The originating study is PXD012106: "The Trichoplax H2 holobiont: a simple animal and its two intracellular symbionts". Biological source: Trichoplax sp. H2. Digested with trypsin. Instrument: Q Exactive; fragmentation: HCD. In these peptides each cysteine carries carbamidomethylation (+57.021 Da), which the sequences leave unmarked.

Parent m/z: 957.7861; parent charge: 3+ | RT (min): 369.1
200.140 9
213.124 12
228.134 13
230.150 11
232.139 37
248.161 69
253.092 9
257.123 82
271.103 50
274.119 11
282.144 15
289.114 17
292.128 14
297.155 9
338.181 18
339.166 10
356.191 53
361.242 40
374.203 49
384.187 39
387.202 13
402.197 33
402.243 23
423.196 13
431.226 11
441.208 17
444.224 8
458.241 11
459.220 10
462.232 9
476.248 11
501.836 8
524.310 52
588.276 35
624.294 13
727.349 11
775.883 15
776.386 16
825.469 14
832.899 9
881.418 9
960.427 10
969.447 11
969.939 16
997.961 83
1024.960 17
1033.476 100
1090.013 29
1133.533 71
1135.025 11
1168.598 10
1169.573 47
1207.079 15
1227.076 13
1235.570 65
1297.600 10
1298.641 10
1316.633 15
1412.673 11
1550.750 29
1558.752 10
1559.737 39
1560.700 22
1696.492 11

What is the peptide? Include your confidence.
* GSSGLGFSIAGGTDNPHFDNDTSIYITK	near certain, 99%

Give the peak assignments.
1033.476 y19²⁺, 997.961 y18²⁺, 1133.533 y21²⁺, 248.161 y2, 1235.570 y23²⁺, 524.310 y4, 271.103 b4-H2O, 374.203 a5, 1169.573 y10, 361.242 y3, 384.187 b5-H2O, 588.276 b7-H2O, 402.197 b5, 1090.013 y20²⁺, 1550.750 y13, 289.114 b4, 441.208 b6-H2O, 1024.960 y19-NH3²⁺, 776.386 y13²⁺ iso1, 1207.079 y22²⁺, 1316.633 y11, 775.883 y13²⁺, 292.128 int(GFS), 825.469 y7, 1227.076 y23-NH3²⁺, 228.134 int(GLG), 431.226 a6, 969.447 y17²⁺, 727.349 y12²⁺, 274.119 int(GFS-H2O), 230.150 y2-H2O, 459.220 b6, 1298.641 y11-H2O, 960.427 y17-H2O²⁺, 881.418 y15-H2O²⁺, 832.899 y14²⁺, 462.232 y8-NH3²⁺